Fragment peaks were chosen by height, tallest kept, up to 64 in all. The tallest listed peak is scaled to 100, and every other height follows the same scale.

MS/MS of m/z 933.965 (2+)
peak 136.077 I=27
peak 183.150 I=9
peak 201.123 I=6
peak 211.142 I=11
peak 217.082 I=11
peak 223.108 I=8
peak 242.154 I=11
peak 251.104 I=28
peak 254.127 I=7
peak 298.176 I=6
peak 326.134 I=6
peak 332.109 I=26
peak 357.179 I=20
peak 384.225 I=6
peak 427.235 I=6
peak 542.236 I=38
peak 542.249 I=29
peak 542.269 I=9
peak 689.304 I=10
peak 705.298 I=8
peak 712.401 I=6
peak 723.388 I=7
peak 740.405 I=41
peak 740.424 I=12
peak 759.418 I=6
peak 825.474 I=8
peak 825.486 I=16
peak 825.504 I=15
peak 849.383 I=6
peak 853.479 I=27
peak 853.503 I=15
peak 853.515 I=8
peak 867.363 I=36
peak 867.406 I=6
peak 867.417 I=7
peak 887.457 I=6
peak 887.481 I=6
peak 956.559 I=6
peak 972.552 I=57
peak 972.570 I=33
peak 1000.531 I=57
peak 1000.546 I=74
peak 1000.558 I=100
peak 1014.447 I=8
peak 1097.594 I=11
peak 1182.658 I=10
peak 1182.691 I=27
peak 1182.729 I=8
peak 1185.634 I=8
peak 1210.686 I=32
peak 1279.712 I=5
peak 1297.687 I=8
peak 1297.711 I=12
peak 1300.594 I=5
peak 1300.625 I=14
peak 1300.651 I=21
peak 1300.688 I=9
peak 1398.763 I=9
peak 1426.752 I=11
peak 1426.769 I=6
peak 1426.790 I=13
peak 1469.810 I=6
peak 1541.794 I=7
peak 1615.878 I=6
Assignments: 1000.558 -> b8+, 740.405 -> b6+, 867.363 -> y8+, 1210.686 -> b10+, 542.249 -> internal PLSED, 136.077 -> immonium Y, 853.479 -> b7+, 1182.691 -> a10+, 332.109 -> internal SED, 357.179 -> b3+, 1297.711 -> b11+, 242.154 -> b2+, 1097.594 -> b9+, 1398.763 -> a12+, 1014.447 -> y9+, 1541.794 -> b13+, 723.388 -> b6-NH3+, 298.176 -> internal PLS, 1426.769 -> b12+, 326.134 -> y3+, 887.457 -> b15-H2O++, 1279.712 -> b11-H2O+
Peptide candidates:
1. IQDLNRIFPLSEDYSG | 99%
Mods: none; Molecular formula: C83H127N21O28; Calculated monoisotopic mass: 1865.9159 Da; Intensity explained: 43%; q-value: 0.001; Protein: Serglycin (SRGN, P10124); Position in protein: 80-95; Protein's organism: Homo sapiens; Observed mass: 1865.915 Da; Residues whose order the peaks leave open: I1-Q2, L4-R6, Y14-G16

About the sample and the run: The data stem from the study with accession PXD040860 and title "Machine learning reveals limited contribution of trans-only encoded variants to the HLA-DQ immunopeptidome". Sample species: Homo sapiens. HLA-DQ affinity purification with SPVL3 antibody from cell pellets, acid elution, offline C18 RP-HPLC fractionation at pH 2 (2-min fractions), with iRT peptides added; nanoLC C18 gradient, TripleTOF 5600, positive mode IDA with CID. The sample: run type: fraction series; strain: IHW09084; material: HLA-homozygous B lymphoblastoid cells; medium: RPMI with 15% fetal bovine serum and sodium pyruvate; extract: HLA-DQ-bound peptides (SPVL3 antibody affinity eluate); fraction: RP-HPLC fraction 24. Protease: none. Acquisition was done on TripleTOF 5600.